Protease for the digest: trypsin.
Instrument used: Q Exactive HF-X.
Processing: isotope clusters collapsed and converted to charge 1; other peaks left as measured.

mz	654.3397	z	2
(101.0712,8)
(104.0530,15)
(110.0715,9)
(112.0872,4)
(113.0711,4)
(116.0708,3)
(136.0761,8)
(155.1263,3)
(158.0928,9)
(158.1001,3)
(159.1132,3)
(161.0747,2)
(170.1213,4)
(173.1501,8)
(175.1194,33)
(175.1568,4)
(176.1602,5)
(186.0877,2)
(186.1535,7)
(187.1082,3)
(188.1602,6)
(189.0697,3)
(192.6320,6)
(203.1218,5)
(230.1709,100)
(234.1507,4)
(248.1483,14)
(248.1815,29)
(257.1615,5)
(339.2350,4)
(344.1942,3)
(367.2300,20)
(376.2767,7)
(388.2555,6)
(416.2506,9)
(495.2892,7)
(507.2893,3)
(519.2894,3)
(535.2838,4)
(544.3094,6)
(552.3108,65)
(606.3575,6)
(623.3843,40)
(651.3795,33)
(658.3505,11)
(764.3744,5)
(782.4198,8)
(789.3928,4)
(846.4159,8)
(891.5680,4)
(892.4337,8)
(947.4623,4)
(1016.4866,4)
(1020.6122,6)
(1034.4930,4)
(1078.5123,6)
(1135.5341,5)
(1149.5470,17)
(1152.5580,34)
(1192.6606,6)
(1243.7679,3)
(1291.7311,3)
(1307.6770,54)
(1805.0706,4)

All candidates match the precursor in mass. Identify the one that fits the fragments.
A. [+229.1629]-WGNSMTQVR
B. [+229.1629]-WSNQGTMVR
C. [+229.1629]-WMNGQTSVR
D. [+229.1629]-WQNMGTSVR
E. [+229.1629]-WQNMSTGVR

Select D ([+229.1629]-WQNMGTSVR).

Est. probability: 0.99
Matched peaks:
175.1194 → y1
519.2894 → y5
764.3744 → y7
892.4337 → y8
416.2506 → b1
544.3094 → b2
658.3505 → b3
789.3928 → b4
846.4159 → b5
947.4623 → b6
1034.4930 → b7
158.0928 → y1-NH3
257.1615 → y2-NH3
344.1942 → y3-NH3
1016.4866 → b7-H2O
388.2555 → a1
1307.6770 → parent
101.0712 → imm(Q)
104.0530 → imm(M)
112.0872 → imm(R-NH3)
230.1709 → tag ion